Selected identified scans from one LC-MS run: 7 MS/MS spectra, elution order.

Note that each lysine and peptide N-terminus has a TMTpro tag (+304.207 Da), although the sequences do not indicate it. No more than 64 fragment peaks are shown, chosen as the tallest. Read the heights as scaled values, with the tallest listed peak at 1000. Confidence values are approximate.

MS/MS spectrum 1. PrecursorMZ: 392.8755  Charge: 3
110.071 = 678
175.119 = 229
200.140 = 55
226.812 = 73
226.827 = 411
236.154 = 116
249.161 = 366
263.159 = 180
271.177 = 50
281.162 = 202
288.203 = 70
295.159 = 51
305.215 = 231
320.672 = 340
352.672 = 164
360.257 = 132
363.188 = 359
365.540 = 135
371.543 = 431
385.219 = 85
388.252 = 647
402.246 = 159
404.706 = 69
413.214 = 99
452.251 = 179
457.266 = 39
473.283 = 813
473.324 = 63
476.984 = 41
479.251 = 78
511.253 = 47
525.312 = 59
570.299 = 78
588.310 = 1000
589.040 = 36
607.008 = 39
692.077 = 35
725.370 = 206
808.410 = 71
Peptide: M(ox)HDANIR
Confidence in the match: 99%
Ion assignments:
immonium H	110.071
y(1)	175.119
y(2)-NH3	271.177
y(2)	288.203
b(2)++	295.159
whole tag	305.215
b(3)++	352.672
y(6)++	363.188
precursor-CH4SO+++	371.543
y(3)-NH3	385.219
y(3)	402.246
b(1)	452.251
y(4)	473.283
b(2)-CH4SO	525.312
y(5)-H2O	570.299
y(5)	588.310
y(6)	725.370

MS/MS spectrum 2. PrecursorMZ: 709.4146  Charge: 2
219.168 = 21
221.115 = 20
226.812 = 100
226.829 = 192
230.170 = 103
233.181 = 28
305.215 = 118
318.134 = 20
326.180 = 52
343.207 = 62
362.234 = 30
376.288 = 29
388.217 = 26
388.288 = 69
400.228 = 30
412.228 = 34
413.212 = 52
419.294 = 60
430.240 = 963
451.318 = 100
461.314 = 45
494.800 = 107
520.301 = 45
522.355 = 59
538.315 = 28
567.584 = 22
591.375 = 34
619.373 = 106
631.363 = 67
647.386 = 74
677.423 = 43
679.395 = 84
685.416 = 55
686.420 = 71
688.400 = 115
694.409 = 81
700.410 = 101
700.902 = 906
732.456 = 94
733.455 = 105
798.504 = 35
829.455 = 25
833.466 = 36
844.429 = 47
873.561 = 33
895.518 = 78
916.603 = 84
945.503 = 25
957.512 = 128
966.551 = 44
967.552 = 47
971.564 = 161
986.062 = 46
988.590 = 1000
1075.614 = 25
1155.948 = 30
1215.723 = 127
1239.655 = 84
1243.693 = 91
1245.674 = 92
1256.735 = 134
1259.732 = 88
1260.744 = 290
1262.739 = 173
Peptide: RLWIDSPAR
Confidence in the match: 99%
Ion assignments:
whole tag	305.215
y(3)-NH3	326.180
y(3)	343.207
y(4)-H2O	412.228
y(4)-NH3	413.212
y(4)	430.240
b(1)	461.314
b(5)++	494.800
b(6)++	538.315
precursor-H2O++	700.410
precursor-NH3++	700.902
y(7)	844.429
b(4)	873.561
y(8)	957.512
b(5)-NH3	971.564
b(5)	988.590
b(6)	1075.614
b(8)	1243.693
Probably mixed in: GTGVLYAK/2 at m/z 708.94, with y(1) 451.318, b(3) 520.301, y(2) 522.355, b(4) 619.373, y(3) 685.416, b(5) 732.456, y(4) 798.504, b(6) 895.518, b(7) 966.551

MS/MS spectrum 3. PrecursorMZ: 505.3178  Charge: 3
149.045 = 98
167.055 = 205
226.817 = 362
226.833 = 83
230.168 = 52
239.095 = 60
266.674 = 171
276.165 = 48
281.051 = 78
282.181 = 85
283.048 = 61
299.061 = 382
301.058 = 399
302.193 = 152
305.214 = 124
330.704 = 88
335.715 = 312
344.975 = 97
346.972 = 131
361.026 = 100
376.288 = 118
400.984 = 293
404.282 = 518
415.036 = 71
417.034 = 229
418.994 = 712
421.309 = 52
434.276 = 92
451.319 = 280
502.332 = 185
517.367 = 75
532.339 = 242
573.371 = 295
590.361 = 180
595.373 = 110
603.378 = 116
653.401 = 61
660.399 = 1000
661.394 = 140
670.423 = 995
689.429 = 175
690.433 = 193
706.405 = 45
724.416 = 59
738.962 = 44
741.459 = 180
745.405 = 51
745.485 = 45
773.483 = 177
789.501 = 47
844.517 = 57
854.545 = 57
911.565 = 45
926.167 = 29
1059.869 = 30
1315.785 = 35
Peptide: VQAGLAPALITR
Confidence in the match: 99%
Ion assignments:
y(2)	276.165
internal-LAP	282.181
whole tag	305.214
y(6)++	335.715
a(1)	376.288
b(1)	404.282
y(4)	502.332
b(2)	532.339
y(5)	573.371
b(3)	603.378
y(6)-NH3	653.401
b(4)	660.399
y(6)	670.423
y(7)	741.459
a(5)	745.485
b(5)	773.483
b(6)	844.517
y(8)	854.545
y(9)	911.565

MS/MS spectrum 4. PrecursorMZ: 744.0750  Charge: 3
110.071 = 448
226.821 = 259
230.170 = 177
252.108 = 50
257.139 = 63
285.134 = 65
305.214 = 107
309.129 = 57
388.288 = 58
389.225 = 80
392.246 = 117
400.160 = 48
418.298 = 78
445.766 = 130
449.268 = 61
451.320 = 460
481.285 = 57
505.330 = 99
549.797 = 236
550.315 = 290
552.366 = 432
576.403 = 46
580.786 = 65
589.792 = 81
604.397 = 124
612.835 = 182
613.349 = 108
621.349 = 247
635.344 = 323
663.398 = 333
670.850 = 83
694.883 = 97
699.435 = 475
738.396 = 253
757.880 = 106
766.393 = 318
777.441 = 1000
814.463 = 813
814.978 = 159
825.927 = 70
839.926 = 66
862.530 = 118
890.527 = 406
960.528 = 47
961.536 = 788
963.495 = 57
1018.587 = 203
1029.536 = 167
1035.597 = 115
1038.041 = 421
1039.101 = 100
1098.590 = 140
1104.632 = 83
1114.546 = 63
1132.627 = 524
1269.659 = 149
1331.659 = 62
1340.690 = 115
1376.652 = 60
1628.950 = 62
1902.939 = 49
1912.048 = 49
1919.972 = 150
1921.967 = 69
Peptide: SGTLNIAGNHFDFTK
Confidence in the match: 99%
Ion assignments:
immonium H	110.071
internal-NH	252.108
internal-HF-CO	257.139
internal-HF	285.134
whole tag	305.214
internal-GNH	309.129
b(1)	392.246
internal-HFD	400.160
b(2)	449.268
y(1)	451.320
y(6)++	549.797
b(3)	550.315
y(2)	552.366
b(10)++	635.344
b(4)	663.398
y(9)++	670.850
y(3)	699.435
precursor-NH3+++	738.396
b(12)-NH3++	757.880
b(12)++	766.393
b(5)	777.441
y(4)	814.463
b(13)++	839.926
a(6)	862.530
b(6)	890.527
y(5)	961.536
b(8)	1018.587
y(6)	1098.590
a(9)	1104.632
b(9)	1132.627
y(8)	1269.659
y(9)	1340.690

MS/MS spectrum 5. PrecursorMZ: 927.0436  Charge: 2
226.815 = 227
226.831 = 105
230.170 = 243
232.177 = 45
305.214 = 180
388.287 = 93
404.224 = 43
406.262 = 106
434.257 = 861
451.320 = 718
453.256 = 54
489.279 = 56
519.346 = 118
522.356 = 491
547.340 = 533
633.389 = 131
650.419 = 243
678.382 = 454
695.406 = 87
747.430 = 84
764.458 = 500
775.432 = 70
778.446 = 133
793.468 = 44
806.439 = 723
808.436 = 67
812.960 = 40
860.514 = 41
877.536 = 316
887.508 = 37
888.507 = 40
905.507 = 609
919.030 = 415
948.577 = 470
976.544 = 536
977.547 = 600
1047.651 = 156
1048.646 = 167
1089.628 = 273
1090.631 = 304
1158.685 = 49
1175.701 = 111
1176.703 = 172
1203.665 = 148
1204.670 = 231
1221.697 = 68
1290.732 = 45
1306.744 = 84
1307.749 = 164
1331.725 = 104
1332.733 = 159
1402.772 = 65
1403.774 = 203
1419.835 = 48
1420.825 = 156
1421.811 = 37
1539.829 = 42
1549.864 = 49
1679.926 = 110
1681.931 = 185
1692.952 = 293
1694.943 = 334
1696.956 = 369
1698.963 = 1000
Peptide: EIMQVALNQAK
Confidence in the match: 99%
Ion assignments:
whole tag	305.214
a(1)	406.262
b(1)	434.257
y(1)	451.320
a(2)	519.346
y(2)	522.356
b(2)	547.340
y(3)-NH3	633.389
y(3)	650.419
b(3)	678.382
y(4)-NH3	747.430
y(4)	764.458
a(4)	778.446
b(4)	806.439
y(5)-NH3	860.514
y(5)	877.536
b(5)	905.507
y(6)	948.577
b(6)	976.544
b(6) iso1	977.547
y(7)	1047.651
y(7) iso1	1048.646
b(7)	1089.628
b(7) iso1	1090.631
y(8)-NH3	1158.685
y(8)	1175.701
b(8)	1203.665
y(9)	1306.744
b(9)	1331.725
b(9) iso1	1332.733
b(10)	1402.772
y(10)	1419.835

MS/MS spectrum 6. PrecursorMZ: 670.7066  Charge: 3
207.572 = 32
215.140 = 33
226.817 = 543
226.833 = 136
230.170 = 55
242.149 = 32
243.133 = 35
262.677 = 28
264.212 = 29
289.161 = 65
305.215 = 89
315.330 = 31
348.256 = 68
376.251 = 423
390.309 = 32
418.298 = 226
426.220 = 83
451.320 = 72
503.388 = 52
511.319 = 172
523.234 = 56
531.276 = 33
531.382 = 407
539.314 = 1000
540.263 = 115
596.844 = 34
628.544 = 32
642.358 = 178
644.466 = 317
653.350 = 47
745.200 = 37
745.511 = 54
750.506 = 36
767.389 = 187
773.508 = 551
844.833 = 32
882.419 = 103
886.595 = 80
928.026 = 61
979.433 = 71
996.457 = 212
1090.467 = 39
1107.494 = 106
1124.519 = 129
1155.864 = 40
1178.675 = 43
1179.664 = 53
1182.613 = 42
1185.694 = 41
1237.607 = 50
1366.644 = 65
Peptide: LLLELQNDNLNHNR
Confidence in the match: 99%
Ion assignments:
internal-LE-CO	215.140
internal-LQ	242.149
internal-LE	243.133
y(2)	289.161
whole tag	305.215
b(1)	418.298
y(3)	426.220
a(2)	503.388
y(4)-NH3	523.234
b(2)	531.382
y(4)	540.263
b(3)	644.466
y(5)	653.350
a(4)	745.511
y(6)	767.389
b(4)	773.508
y(7)	882.419
b(5)	886.595
y(8)-NH3	979.433
y(8)	996.457
y(9)-NH3	1107.494
y(9)	1124.519
y(10)	1237.607
y(11)	1366.644

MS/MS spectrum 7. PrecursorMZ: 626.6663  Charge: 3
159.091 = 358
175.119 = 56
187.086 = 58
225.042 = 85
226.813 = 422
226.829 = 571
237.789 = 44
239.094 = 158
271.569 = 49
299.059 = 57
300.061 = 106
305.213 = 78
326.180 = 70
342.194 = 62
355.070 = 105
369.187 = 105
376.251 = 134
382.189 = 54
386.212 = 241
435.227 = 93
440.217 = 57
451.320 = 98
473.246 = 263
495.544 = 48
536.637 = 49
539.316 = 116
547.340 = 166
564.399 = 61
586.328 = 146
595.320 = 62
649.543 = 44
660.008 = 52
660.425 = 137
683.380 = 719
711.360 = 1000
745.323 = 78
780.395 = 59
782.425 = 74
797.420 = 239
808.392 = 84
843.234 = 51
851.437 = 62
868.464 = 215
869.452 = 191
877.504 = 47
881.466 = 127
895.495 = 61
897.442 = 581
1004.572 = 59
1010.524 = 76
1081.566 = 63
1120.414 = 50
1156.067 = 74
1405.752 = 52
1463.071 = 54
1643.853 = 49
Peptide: AYGDWLANPLSPGGR
Confidence in the match: 99%
Ion assignments:
immonium W	159.091
y(1)	175.119
whole tag	305.213
y(7)++	342.194
y(4)-NH3	369.187
b(1)	376.251
y(4)	386.212
y(5)	473.246
b(2)	539.316
y(6)	586.328
y(7)	683.380
b(4)	711.360
y(8)-NH3	780.395
y(8)	797.420
y(9)-NH3	851.437
y(9)	868.464
b(5)	897.442
b(6)	1010.524
b(7)	1081.566
b(10)	1405.752

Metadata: Cleaved with trypsin. The measurements were made on Orbitrap Fusion Lumos.